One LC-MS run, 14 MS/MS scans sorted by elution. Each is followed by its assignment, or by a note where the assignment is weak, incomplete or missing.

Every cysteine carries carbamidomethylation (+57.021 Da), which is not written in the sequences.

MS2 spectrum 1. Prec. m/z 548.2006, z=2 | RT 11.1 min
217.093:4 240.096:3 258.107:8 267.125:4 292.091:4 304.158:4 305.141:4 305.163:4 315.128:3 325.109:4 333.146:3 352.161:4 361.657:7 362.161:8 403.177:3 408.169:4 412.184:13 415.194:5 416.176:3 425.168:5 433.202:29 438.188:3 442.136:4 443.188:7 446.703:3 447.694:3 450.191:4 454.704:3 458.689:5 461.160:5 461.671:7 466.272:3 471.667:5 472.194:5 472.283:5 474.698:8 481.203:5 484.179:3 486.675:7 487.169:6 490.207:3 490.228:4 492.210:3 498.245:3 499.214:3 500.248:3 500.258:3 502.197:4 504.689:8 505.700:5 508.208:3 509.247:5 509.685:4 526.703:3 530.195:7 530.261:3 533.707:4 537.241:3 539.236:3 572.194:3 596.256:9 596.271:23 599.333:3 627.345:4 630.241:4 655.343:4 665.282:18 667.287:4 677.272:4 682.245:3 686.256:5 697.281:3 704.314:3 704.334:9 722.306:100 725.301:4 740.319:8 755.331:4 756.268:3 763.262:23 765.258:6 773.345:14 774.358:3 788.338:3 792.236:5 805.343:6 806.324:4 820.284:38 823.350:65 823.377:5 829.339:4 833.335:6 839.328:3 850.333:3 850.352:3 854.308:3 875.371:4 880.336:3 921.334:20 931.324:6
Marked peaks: y2 (304.158); y3 (433.202); y4 (596.271); y5 (763.262); y6 (820.284); y7 (921.334); y8^2+ (504.689); b4 (333.146); b7 (792.236); y3-18 (415.194); y3-17 (416.176); y5-98 (665.282); y6-98 (722.306); y6-98^2+ (361.657); y7-98 (823.350); y7-98^2+ (412.184); b3-18 (258.107); b4-18 (315.128); parent-98^2+ (499.214)
Potential peptides:
1) SSTGS[+79.9663]YEER: 99%

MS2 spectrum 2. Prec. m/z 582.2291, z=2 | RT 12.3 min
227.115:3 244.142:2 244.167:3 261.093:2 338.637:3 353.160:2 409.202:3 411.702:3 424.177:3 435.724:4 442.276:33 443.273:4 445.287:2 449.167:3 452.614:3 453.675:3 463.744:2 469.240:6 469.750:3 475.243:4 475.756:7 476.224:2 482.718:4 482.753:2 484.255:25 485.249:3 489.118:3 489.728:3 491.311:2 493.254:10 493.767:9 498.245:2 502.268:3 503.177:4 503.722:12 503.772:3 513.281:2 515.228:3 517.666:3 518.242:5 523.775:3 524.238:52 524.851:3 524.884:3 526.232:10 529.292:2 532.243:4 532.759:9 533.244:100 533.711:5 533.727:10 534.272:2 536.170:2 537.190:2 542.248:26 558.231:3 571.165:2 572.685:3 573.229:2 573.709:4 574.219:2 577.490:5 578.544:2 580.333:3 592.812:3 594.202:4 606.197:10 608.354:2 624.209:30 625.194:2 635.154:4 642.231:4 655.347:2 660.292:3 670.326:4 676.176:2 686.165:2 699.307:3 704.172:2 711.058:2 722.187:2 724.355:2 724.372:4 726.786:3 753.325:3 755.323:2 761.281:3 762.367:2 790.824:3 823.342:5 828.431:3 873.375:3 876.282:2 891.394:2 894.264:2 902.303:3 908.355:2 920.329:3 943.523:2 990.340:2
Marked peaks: y4 (442.276); y7 (753.325); y8 (920.329); b2 (244.142); b5 (635.154); b6 (722.187); b8 (876.282); y7-98 (655.347); y8-18 (902.303); y9-98^2+ (489.728); b2-17 (227.115); b5-98 (537.190); b6-98 (624.209); b6-18 (704.172); parent-98^2+ (533.244); parent-18^2+ (573.229)
Potential peptides:
1) SRS[+79.9663]GS[+79.9663]SPGLR: 60%
2) SRS[+79.9663]GSS[+79.9663]PGLR: 35%
The doubt is over which residue is modified.

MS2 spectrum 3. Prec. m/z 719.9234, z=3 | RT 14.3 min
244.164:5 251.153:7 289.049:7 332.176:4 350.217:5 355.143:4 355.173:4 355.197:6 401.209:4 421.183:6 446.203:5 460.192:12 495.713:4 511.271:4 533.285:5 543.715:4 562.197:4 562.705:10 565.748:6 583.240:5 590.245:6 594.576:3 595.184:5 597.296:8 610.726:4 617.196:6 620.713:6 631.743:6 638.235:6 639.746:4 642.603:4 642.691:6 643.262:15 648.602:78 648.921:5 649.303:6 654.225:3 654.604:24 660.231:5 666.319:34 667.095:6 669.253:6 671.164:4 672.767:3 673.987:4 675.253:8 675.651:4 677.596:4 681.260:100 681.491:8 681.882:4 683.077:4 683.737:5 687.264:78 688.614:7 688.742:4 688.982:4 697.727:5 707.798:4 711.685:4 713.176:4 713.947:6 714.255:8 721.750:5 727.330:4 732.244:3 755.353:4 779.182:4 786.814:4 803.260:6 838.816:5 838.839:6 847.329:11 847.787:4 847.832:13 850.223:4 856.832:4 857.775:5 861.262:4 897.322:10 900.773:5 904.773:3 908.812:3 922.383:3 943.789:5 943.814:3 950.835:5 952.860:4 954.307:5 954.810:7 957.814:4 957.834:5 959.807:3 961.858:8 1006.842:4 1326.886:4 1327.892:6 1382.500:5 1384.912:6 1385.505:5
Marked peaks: y2 (244.164); y5 (597.296); y7^2+ (421.183); y9^2+ (562.197); y14^2+ (861.262); y15^2+ (904.773); y16^2+ (954.307); b2 (251.153); b3 (350.217); b6 (666.319); b16^2+ (957.814); y3-18 (355.197); y11-98^2+ (654.225); y17-98^2+ (961.858); b5-18 (533.285); b13-98^2+ (732.244); b16-98^2+ (908.812); parent-98^3+ (687.264); parent-17^3+ (714.255); y16^2+ M+1 (954.810)
Potential peptides:
1) HIVSNDSS[+79.9663]DS[+79.9663]DDESHEPK: 75%
2) HIVSNDS[+79.9663]SDS[+79.9663]DDESHEPK: 20%
The doubt is over which residue is modified.

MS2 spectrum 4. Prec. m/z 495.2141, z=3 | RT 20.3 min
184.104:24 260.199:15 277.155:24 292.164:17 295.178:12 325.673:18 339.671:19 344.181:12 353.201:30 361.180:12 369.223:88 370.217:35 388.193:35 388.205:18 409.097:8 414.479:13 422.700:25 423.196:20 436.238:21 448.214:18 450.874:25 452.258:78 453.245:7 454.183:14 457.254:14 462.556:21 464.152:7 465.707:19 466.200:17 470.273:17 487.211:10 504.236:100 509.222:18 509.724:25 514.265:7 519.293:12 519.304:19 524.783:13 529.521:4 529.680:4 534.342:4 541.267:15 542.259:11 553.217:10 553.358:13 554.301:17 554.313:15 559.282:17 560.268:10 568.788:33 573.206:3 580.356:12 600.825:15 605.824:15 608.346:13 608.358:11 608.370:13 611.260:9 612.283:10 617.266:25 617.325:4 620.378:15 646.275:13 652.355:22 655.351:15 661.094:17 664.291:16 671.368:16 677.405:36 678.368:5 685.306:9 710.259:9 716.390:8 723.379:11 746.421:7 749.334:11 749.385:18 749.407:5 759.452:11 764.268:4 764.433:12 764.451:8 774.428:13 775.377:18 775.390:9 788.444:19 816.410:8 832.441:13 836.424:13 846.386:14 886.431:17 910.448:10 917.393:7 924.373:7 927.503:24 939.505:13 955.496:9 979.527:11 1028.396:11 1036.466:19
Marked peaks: y3 (369.223); y5^2+ (339.671); y6 (775.390); y6^2+ (388.193); y8^2+ (553.217); y9^2+ (617.266); b4 (542.259); y4-98 (452.258); y5-98 (580.356); y6-98 (677.405); y7-18 (924.373); y7-98^2+ (422.700); y8-98^2+ (504.236); b3-18 (361.180); b7-98 (836.424); b7-17 (917.393); b8-98^2+ (509.222); a4 (514.265); parent-98^3+ (462.556)
Potential peptides:
1) SYKYS[+79.9663]PKT[+79.9663]PPR: 98%

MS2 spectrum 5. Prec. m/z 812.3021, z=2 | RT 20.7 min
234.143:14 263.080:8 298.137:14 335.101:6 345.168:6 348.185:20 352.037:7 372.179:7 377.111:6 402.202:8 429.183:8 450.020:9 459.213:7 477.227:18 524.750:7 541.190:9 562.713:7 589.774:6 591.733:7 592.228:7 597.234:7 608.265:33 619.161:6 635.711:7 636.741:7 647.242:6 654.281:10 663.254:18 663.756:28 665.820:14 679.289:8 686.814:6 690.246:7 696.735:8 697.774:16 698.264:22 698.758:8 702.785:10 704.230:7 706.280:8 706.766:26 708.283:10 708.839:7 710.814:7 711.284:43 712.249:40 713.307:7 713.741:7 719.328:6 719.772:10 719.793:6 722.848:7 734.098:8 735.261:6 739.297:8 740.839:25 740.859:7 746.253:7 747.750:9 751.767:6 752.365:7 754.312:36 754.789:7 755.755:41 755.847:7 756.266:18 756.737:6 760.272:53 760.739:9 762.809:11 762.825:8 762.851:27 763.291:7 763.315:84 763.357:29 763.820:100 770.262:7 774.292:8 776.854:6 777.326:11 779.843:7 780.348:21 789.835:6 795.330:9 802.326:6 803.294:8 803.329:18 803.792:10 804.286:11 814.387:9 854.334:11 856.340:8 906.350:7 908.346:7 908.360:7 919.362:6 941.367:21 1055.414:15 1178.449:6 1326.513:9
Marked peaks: y2 (234.143); y3 (348.185); y4 (477.227); y5 (608.265); y6 (739.297); y7 (854.334); y8 (941.367); y9 (1055.414); y13^2+ (712.249); y14^2+ (755.755); b4 (345.168); b5 (402.202); b8 (770.262); y4-18 (459.213); y10-98^2+ (562.713); y13-98^2+ (663.254); y14-98^2+ (706.766); b12-98 (1178.449); parent-98^2+ (763.315); parent-18^2+ (803.294); parent-17^2+ (803.792); y13-98^2+ M+1 (663.756); parent-98^2+ M+1 (763.820)
Potential peptides:
1) ISGSGS[+79.9663]NSDMMENSK: 50%
2) ISGS[+79.9663]GSNSDMMENSK: 50%
The doubt is over which residue is modified.

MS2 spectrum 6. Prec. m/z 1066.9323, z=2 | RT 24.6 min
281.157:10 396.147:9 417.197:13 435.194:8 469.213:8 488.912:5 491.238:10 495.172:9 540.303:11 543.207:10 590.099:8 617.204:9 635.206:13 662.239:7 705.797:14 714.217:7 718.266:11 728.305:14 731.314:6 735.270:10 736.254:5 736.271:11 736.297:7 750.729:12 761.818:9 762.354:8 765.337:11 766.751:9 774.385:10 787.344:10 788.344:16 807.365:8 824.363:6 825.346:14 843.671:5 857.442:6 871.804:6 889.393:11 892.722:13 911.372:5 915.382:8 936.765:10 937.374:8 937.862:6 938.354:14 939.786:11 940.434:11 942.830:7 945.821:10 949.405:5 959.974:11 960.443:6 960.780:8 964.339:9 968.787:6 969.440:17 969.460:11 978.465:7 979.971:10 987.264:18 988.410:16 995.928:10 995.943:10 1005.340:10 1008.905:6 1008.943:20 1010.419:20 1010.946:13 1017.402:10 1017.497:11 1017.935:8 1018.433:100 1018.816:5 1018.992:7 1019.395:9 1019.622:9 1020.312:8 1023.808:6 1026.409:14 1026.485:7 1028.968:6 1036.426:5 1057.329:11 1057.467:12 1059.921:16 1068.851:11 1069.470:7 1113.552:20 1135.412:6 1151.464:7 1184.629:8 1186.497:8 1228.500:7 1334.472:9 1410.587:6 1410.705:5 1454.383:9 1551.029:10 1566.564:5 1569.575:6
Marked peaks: y9 (1113.552); b4 (495.172); b9 (1020.312); y3-17 (435.194); y4-18 (491.238); y16-98^2+ (911.372); b7-98 (736.271); parent-98^2+ (1017.935)
Potential peptides:
1) GRNS[+79.9663]ATS[+79.9663]ADEQPHIGNYR: 45%
2) GRNS[+79.9663]AT[+79.9663]SADEQPHIGNYR: 10%
3) other: 45%
The doubt is over which residue is modified.

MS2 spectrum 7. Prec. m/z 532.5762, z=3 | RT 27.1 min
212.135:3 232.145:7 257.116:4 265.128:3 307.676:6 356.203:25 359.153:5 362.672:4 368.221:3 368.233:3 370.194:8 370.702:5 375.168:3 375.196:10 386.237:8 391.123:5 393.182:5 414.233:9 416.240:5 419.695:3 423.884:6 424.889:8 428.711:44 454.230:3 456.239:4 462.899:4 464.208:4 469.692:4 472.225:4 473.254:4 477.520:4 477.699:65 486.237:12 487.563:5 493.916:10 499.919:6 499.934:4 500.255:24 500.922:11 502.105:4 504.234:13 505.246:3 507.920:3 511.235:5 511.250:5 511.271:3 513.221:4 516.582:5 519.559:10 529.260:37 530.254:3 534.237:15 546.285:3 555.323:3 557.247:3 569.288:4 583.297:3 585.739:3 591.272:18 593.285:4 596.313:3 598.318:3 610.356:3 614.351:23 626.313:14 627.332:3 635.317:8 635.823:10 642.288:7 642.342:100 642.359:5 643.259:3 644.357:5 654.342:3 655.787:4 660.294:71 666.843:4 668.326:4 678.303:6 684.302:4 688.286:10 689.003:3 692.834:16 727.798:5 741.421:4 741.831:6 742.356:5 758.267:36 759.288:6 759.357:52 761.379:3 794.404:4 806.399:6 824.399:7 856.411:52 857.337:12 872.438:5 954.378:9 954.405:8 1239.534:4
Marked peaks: y3 (375.196); y4 (504.234); y5 (591.272); y6 (758.267); y7 (857.337); y8 (954.405); y8^2+ (477.699); y9^2+ (534.237); y11 (1239.534); y12^2+ (684.302); y13^2+ (741.831); b5 (529.260); b6 (642.342); y4-18 (486.237); y6-98 (660.294); y7-98 (759.357); y8-98 (856.411); y8-98^2+ (428.711); y12-98^2+ (635.317); y13-98^2+ (692.834); b4-18 (454.230); b5-18 (511.250); a6 (614.351); parent-98^3+ (499.919); DKD internal (359.153); KDGI internal (414.233); y12-98^2+ M+1 (635.823)
Potential peptides:
1) LDKDGIPVS[+79.9663]SEAER: 98%

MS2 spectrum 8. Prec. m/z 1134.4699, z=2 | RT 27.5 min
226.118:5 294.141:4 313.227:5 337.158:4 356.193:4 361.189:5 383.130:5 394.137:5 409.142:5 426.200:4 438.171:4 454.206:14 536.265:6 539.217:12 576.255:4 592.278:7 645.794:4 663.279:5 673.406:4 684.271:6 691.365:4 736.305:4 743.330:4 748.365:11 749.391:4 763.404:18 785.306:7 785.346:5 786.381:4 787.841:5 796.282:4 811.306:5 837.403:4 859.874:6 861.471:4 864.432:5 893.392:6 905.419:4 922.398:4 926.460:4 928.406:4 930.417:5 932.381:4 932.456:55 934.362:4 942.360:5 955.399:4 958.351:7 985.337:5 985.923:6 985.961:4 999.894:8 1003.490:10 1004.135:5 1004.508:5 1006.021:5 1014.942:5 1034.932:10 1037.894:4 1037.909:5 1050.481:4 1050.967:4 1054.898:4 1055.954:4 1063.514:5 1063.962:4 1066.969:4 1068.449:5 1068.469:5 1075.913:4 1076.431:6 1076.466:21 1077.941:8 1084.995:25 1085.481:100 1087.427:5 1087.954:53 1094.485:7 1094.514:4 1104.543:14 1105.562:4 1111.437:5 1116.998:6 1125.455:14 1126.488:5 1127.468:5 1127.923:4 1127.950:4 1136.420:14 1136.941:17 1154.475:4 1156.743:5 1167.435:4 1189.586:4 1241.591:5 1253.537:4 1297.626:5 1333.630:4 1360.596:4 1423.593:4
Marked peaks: y5 (592.278); y6 (691.365); y7 (748.365); y9 (932.456); y10 (1003.490); y11 (1104.543); y12 (1241.591); y21^2+ (1034.932); y18-98^2+ (893.392); y21-98^2+ (985.923); y22-17^2+ (1054.898); b7-18 (454.206); parent-98^2+ (1085.481); parent-18^2+ (1125.455)
Potential peptides:
1) AAGAGGSGSES[+79.9663]DHTAPSGVGSSWR: 40%
2) AAGAGGS[+79.9663]GSESDHTAPSGVGSSWR: 30%
3) AAGAGGSGS[+79.9663]ESDHTAPSGVGSSWR: 15%
The doubt is over which residue is modified.

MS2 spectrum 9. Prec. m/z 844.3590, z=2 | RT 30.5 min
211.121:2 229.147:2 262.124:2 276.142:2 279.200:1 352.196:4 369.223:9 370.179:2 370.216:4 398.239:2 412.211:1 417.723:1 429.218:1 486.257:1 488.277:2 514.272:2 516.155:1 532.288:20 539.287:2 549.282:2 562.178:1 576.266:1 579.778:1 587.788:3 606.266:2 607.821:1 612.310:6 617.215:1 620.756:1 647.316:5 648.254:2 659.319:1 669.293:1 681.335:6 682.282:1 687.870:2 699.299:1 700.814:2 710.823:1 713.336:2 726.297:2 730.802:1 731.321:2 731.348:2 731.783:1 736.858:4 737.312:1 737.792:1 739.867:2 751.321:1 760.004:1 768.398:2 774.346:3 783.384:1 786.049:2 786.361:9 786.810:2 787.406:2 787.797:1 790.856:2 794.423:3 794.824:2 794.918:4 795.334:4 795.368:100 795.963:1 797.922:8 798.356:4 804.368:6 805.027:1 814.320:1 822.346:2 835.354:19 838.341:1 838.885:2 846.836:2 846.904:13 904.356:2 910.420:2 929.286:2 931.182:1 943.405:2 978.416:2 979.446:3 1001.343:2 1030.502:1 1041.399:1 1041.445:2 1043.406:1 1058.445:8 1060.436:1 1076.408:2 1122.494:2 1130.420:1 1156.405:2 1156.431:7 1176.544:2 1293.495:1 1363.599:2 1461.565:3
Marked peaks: y3 (369.223); y4 (532.288); y5 (647.316); y8 (1076.408); b6 (612.310); b9 (1041.399); b10 (1156.431); y3-17 (352.196); b2-17 (211.121); b7-98 (681.335); b10-98 (1058.445); parent-98^2+ (795.368); parent-18^2+ (835.354)
Potential peptides:
1) ARPATDS[+79.9663]FDDYPPR: 90%

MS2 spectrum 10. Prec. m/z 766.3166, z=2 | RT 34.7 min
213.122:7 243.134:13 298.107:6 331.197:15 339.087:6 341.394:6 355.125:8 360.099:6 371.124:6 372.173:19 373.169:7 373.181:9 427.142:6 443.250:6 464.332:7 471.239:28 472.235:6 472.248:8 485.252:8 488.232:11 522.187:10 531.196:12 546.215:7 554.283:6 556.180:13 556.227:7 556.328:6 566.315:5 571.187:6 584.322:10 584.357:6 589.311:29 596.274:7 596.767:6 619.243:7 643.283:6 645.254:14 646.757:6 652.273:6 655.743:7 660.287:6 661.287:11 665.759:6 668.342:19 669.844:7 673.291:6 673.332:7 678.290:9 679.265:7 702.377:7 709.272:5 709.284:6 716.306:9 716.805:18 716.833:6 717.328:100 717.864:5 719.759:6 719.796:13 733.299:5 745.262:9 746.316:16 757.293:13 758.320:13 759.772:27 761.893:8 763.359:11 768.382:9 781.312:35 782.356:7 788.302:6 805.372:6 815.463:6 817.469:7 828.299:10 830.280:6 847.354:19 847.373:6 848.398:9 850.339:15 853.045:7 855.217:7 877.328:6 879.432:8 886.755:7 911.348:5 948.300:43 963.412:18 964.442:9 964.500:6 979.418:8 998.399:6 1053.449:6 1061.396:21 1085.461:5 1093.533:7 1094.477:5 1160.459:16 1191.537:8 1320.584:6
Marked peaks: y3 (331.197); y7 (781.312); y8 (948.300); y9 (1061.396); y9^2+ (531.196); y10 (1160.459); y11^2+ (645.254); b2 (243.134); b3 (372.173); b4 (471.239); b5 (584.322); y8-98 (850.339); y9-98 (963.412); y9-18^2+ (522.187); y11-98 (1191.537); y11-98^2+ (596.274); y12-98 (1320.584); b5-18 (566.315); b8-98 (879.432); a4 (443.250); a5 (556.328); parent-98^2+ (717.328)
Potential peptides:
1) IEEVLS[+79.9663]PEGS[+79.9663]PSK: 98%

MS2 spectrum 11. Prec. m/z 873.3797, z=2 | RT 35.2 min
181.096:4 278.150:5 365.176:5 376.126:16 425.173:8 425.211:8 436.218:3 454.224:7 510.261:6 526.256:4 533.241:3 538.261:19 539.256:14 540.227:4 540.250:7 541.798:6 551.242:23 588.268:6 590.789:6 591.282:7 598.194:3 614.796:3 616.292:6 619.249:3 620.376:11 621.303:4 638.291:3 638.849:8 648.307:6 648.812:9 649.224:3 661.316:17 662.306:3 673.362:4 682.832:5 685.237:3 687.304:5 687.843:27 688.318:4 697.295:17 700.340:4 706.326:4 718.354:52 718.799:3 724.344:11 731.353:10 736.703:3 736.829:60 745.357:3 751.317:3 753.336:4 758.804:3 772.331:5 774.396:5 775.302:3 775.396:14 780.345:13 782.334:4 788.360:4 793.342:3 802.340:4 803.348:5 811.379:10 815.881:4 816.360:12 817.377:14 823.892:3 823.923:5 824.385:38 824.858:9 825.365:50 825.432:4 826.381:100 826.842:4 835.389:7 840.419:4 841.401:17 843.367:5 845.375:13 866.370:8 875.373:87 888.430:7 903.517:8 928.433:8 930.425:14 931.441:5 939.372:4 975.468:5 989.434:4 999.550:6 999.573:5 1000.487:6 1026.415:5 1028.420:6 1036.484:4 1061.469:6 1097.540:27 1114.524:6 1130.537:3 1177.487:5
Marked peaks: y5 (621.303); y6 (718.354); y9 (1000.487); y10 (1097.540); y12^2+ (688.318); y13^2+ (736.829); y14^2+ (780.345); b6 (649.224); b10 (1028.420); y6-98 (620.376); y6-18 (700.340); y10-98 (999.573); y11-98^2+ (590.789); y13-98^2+ (687.843); y14-98^2+ (731.353); b6-98 (551.242); b7-98 (648.307); b8-98 (745.357); b10-98 (930.425); parent-98^2+ (824.385); PPT[+79.9663] internal (376.126)
Potential peptides:
1) GESPPT[+79.9663]PPGQPPIS[+79.9663]PK: 99%

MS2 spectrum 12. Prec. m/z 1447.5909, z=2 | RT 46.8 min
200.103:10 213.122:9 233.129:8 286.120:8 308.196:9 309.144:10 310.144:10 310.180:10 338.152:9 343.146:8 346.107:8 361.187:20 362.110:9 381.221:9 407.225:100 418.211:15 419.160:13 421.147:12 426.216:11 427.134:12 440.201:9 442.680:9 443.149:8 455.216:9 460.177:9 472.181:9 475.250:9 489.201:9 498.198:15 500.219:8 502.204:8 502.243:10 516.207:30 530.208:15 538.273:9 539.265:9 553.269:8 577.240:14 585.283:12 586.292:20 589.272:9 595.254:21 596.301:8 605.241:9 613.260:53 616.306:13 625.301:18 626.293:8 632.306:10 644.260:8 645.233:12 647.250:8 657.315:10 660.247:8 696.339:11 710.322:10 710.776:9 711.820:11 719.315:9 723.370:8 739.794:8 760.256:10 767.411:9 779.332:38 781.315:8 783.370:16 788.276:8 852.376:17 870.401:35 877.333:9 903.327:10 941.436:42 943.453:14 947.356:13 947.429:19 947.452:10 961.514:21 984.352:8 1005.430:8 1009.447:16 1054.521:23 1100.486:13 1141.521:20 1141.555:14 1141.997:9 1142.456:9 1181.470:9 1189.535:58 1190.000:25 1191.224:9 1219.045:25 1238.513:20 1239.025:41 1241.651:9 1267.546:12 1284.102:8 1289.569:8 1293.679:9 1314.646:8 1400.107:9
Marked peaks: y2 (310.180); y3 (407.225); y4 (538.273); y5 (625.301); y6 (696.339); y7 (783.370); y8 (870.401); y9 (941.436); y10 (1054.521); y11 (1141.555); y20^2+ (1009.447); y23^2+ (1190.000); y24^2+ (1238.513); b4 (419.160); b5 (516.207); b6 (613.260); b7 (710.322); b8 (877.333); y8-18 (852.376); y23-17^2+ (1181.470); y24-98^2+ (1189.535); b5-18 (498.198); b6-18 (595.254); b8-98 (779.332); b10-98 (947.429); MGP internal (286.120); PPS[+79.9663] internal (362.110); y24^2+ M+1 (1239.025)
Potential peptides:
1) TEMGPPPS[+79.9663]PASTCSDASSIASSASMPYK: 85%
2) TEMGPPPSPASTCSDAS[+79.9663]SIASSASMPYK: 5%
The doubt is over which residue is modified.

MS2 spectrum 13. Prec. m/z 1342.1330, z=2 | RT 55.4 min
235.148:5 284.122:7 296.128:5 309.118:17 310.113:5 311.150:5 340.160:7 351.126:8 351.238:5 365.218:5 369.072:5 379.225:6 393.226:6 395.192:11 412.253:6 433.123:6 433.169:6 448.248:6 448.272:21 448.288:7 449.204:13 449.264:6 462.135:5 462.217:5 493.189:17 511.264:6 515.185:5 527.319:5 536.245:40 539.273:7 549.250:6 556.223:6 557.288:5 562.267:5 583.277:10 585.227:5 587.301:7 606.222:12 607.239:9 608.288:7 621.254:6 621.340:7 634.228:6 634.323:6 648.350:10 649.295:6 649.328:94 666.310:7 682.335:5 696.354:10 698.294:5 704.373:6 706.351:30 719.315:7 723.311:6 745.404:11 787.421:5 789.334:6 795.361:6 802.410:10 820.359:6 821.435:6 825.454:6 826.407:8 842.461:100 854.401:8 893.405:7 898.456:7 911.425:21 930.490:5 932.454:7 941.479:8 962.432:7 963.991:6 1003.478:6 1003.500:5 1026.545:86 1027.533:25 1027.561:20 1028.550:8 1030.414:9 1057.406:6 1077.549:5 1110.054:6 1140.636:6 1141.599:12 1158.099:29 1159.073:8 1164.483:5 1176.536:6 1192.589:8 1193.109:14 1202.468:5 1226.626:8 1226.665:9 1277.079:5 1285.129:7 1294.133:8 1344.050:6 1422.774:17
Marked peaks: y4 (448.272); y6 (648.350); y7 (745.404); y8 (842.461); y10 (1026.545); y12 (1226.665); y14 (1422.774); y23^2+ (1158.099); b6 (634.228); b10 (1030.414); y24-18^2+ (1192.589); y24-17^2+ (1193.109); b6-98 (536.245); b7-98 (649.328); b8-98 (706.351); b10-98 (932.454); b11-98 (1003.478); a6 (606.222); GPE internal (284.122); PPEA internal (395.192)
Potential peptides:
1) S[+79.9663]NSPPALGPEACPVSLPSPPEASTLK: 80%
2) SNS[+79.9663]PPALGPEACPVSLPSPPEASTLK: 15%
The doubt is over which residue is modified.

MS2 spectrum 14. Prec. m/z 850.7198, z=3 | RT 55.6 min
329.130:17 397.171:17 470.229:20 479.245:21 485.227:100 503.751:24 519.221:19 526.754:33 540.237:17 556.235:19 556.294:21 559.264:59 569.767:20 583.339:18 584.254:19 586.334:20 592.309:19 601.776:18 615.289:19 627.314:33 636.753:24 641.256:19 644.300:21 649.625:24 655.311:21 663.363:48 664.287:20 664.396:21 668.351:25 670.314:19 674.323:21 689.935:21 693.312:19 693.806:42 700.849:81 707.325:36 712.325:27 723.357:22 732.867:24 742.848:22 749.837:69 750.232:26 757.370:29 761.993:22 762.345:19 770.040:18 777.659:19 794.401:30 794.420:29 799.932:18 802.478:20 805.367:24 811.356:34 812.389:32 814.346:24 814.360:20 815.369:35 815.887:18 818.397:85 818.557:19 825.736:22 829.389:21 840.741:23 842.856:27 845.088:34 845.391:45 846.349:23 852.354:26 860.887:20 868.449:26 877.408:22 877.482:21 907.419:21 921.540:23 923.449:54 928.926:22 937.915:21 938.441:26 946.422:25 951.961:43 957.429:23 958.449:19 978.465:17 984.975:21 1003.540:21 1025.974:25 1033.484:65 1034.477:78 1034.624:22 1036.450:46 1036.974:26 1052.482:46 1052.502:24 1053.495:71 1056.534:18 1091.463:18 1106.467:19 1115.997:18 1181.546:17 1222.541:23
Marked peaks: y5 (479.245); y7 (663.363); y8 (794.401); y9 (923.449); y10 (1052.502); y10^2+ (526.754); y13^2+ (668.351); y20^2+ (1033.484); b3 (329.130); b4 (485.227); b12^2+ (636.753); b13^2+ (693.312); b14^2+ (749.837); b15^2+ (814.360); b19^2+ (1036.450); y10-18 (1034.477); y14-18^2+ (723.357); b11-98^2+ (559.264); b14-98^2+ (700.849); b15-18^2+ (805.367); b18-98^2+ (951.961)
Potential peptides:
1) CPARPPPS[+79.9663]GSQGLLEEMLAASSSK: 50%
2) CPARPPPSGS[+79.9663]QGLLEEMLAASSSK: 35%
The doubt is over which residue is modified.

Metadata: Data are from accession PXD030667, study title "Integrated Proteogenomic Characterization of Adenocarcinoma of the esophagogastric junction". The origin of the sample is Homo sapiens. The proteins were cleaved with trypsin. Mass spectrometer: autoflex.